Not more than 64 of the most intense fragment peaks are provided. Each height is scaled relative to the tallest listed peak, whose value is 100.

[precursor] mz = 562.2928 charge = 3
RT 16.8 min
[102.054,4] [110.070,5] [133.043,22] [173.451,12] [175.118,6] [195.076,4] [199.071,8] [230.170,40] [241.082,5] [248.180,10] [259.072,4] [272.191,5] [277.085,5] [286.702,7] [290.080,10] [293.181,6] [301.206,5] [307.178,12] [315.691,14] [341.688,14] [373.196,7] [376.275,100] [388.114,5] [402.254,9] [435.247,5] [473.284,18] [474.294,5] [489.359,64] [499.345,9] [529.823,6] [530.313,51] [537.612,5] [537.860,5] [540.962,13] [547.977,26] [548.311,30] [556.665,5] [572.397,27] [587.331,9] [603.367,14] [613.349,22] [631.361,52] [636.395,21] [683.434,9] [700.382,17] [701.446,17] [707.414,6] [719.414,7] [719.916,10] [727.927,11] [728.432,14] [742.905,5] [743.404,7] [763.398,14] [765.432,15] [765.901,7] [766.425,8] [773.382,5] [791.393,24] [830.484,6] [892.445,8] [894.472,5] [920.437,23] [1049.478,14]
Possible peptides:
1) (+229.16)-ATAGTC(+57.02)EEM(+15.99)IK(+229.16) (low)
2) (+229.16)-ATAGTC(+57.02)EEM(+15.99)LK(+229.16) (low)
Leucine and isoleucine cannot be told apart here.
Observed mass: 1683.857 Da
Interpreted peaks under the best match: 102.054 imm(E), 133.043 imm(C(cam)), 230.170 whole tag, 259.072 internal-EM(+15.99)-H2O, 277.085 internal-EM(+15.99), 290.080 internal-C(+57.02)E, 301.206 b1, 376.275 y1, 402.254 b2, 489.359 y2, 530.313 b4, 540.962 p-CH4SO 3+, 572.397 y3-CH4SO, 603.367 a5, 613.349 b5-H2O, 631.361 b5, 636.395 y3, 763.398 a6, 765.432 y4, 773.382 b6-H2O, 791.393 b6, 830.484 y5-CH4SO, 892.445 a7, 894.472 y5, 920.437 b7, 1049.478 b8

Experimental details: Taxon: Arabidopsis thaliana. Sample details: material: seedling. For digestion, trypsin was used. Fragmentation: HCD; instrument: Q Exactive.